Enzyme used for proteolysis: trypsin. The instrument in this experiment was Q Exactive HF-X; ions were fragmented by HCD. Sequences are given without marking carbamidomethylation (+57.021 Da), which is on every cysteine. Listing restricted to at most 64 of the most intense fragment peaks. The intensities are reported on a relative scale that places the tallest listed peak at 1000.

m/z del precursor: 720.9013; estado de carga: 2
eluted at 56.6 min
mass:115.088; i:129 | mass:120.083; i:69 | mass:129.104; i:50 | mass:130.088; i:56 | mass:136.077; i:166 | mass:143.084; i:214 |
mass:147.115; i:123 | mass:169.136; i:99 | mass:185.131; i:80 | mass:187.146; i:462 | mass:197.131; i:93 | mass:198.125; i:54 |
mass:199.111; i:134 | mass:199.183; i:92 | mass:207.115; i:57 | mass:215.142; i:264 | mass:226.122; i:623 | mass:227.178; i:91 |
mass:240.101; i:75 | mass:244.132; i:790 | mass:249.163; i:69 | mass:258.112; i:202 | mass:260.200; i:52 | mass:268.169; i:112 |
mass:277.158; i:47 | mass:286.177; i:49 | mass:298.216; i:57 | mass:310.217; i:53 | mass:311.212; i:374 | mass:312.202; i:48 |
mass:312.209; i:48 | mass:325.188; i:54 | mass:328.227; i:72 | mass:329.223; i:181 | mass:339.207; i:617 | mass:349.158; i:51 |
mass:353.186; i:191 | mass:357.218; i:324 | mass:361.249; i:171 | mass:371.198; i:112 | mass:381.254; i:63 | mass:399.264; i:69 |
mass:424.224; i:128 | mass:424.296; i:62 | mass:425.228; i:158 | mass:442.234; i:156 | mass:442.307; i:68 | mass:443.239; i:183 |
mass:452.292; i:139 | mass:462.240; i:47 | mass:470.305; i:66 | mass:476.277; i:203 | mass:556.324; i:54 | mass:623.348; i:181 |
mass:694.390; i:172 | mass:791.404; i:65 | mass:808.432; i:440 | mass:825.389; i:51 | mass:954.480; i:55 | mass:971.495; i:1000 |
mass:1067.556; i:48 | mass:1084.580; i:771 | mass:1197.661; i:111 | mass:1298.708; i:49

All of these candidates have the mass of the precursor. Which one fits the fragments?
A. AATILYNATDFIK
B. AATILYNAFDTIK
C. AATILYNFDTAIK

Option B, AATILYNAFDTIK. A count of matched b and y ions gives 13 for A, 15 for B and 12 for C.

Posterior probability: 99%
Peak assignments: a2 (115.088), immonium F (120.083), y1-H2O (129.104), y1-NH3 (130.088), immonium Y (136.077), b2 (143.084), y1 (147.115), TI-CO internal (187.146), TI-H2O internal (197.131), IL-CO internal (199.183), TI internal (215.142), b3-H2O (226.122), IL internal (227.178), b3 (244.132), LY-CO internal (249.163), y2 (260.200), ATI-H2O internal (268.169), LY internal (277.158), ATI internal (286.177), TIL-H2O internal (310.217), TIL internal (328.227), a4 (329.223), b4-H2O (339.207), YNA internal (349.158), b4 (357.218), y3 (361.249), ATIL internal (399.264), a5 (442.307), b5-H2O (452.292), LYNA internal (462.240), b5 (470.305), y4 (476.277), y5 (623.348), y6 (694.390), y7-NH3 (791.404), y7 (808.432), y8 (971.495), y9-NH3 (1067.556), y9 (1084.580), y10 (1197.661), y11 (1298.708)